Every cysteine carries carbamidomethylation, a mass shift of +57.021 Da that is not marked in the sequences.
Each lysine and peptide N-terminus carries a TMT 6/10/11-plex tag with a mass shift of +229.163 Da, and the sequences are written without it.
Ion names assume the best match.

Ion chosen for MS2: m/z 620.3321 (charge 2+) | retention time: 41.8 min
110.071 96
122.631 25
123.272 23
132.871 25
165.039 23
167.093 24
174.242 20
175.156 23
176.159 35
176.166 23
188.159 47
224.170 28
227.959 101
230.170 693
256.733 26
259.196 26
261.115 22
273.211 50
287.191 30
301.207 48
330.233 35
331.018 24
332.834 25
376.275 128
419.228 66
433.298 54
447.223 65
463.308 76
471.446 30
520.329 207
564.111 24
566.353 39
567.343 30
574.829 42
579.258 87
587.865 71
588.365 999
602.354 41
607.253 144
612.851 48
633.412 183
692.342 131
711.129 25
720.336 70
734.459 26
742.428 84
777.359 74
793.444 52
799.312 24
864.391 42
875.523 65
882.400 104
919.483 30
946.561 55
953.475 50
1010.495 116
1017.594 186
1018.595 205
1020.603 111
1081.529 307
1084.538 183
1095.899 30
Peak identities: 376.275 y(1) +K; 463.308 y(2) +S; 520.329 y(3) +G; 633.412 y(4) +I; 793.444 y(5) +C; 953.475 y(6) +C; 287.191 b(1) +G; 447.223 b(2) +C; 607.253 b(3) +C; 720.336 b(4) +I; 777.359 b(5) +G; 864.391 b(6) +S; 259.196 a(1); 419.228 a(2); 579.258 a(3); 692.342 a(4); 230.170 intact tag
Putative peptide: GCCIGSK
Reliability: 0.99
Mods: only the fixed ones
Formula: C45[13C]8H92N12[15N]2O15S2
Calculated mass: 1238.6517 Da
Explained intensity: 37%
Measured neutral mass: 1238.650 Da

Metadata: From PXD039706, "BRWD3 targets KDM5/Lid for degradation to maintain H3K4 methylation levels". The sample comes from Drosophila melanogaster. The sample: material: embryos; time: 18-24 h after egg laying; extract: anti-HA immunoprecipitation; mixed conditions: BRWD3-HA IP and Oregon-R control IP, 3 replicates each. Enzymatic digestion was performed using trypsin. The instrument in this experiment was Orbitrap Fusion; ions were fragmented by HCD.